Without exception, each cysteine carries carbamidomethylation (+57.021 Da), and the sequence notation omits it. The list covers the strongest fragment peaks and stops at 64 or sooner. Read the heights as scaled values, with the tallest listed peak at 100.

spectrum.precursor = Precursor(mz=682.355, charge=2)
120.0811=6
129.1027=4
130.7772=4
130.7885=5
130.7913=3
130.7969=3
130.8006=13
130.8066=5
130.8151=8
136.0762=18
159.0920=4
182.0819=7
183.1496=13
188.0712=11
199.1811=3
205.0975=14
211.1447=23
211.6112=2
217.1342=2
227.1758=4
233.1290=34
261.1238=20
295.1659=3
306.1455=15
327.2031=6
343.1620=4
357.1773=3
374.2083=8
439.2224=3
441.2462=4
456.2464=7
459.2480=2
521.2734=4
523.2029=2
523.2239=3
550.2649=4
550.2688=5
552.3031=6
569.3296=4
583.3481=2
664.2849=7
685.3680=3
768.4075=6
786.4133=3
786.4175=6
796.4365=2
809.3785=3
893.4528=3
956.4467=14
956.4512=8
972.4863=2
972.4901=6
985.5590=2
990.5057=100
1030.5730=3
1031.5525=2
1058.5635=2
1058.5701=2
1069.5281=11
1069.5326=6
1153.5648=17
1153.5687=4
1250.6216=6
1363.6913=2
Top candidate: IPYPTKNPFTW
P(correct): 0.99
Elemental formula: C68H94N14O16; Theoretical neutral mass: 1362.6972 Da; Cleavages seen: 7 of 10; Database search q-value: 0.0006; Organism: Homo sapiens; Measured neutral mass: 1362.695 Da; Stretches of unproven order: T5-N7, P8-F9
Fragment matches:
* 205.0975 = y1
* 306.1455 = y2
* 550.2649 = y4
* 893.4528 = y7
* 990.5057 = y8
* 1153.5687 = y9
* 1250.6216 = y10
* 211.1447 = b2
* 374.2083 = b3
* 1058.5701 = b9
* 972.4901 = y8-18
* 796.4365 = b7-18
* 521.2734 = b9-17^2+
* 183.1496 = a2
* 1030.5730 = a9
* 233.1290 = internal-PY-28
* 261.1238 = internal-PY
* 327.2031 = internal-PTK
* 441.2462 = internal-PTKN
* 685.3680 = internal-PTKNPF
* 120.0811 = imm(F)
* 136.0762 = imm(Y)
* 159.0920 = imm(W)

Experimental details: The sample was obtained from Homo sapiens. Recorded for this sample: strain: Fibro-iPSC; material: cells; treatment: interferon gamma; dose: 40 ng/mL; time: 72 hours; extract: MHC class I immunoprecipitation (W6/32). No enzymatic digestion preceded the measurement of these peptides. Run on Q Exactive HF.